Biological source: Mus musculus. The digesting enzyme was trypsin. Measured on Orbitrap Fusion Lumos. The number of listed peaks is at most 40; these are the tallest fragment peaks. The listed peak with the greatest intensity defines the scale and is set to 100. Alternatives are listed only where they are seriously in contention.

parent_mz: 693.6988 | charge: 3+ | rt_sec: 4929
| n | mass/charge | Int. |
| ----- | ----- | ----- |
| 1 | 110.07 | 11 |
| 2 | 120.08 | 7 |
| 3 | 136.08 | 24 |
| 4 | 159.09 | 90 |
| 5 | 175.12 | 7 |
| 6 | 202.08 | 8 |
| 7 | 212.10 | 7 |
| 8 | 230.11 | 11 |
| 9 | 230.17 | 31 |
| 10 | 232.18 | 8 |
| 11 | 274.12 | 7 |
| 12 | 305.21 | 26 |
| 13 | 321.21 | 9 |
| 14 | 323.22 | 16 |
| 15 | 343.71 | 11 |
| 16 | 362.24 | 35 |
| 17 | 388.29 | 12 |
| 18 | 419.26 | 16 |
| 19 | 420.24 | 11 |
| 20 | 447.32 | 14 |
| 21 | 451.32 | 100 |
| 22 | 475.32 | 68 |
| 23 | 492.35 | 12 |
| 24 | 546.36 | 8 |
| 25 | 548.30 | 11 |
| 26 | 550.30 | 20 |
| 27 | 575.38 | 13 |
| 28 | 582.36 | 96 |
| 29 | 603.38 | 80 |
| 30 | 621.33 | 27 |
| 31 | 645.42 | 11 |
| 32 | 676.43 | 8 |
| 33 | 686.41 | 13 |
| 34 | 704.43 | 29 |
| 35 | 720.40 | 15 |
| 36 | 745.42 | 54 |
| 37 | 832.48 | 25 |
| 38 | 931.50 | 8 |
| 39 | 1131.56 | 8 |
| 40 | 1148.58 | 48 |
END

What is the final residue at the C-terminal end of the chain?
Lysine, K.

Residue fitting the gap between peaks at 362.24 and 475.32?
The peaks are 113.08 apart, matching leucine or isoleucine (L/I) with residue mass 113.08.

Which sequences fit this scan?
(+304.21)-GLQTQNSDWYMK(+304.21) [99%]

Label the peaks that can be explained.
m/z 136.08: imm. Y
m/z 159.09: imm. W
m/z 202.08: internal NS
m/z 212.10: internal QT-H2O
m/z 230.11: internal QT
m/z 305.21: cleaved tag
m/z 362.24: b1
m/z 447.32: a2
m/z 451.32: y1
m/z 475.32: b2
m/z 575.38: a3
m/z 582.36: y2
m/z 603.38: b3
m/z 676.43: a4
m/z 686.41: b4-H2O
m/z 704.43: b4
m/z 745.42: y3
m/z 832.48: b5
m/z 931.50: y4
m/z 1131.56: b8-NH3
m/z 1148.58: b8

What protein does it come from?
Ras GTPase-activating-like protein IQGAP1 (Iqgap1, Q9JKF1), residues 337 to 348 (other genes whose proteins hold it: 1).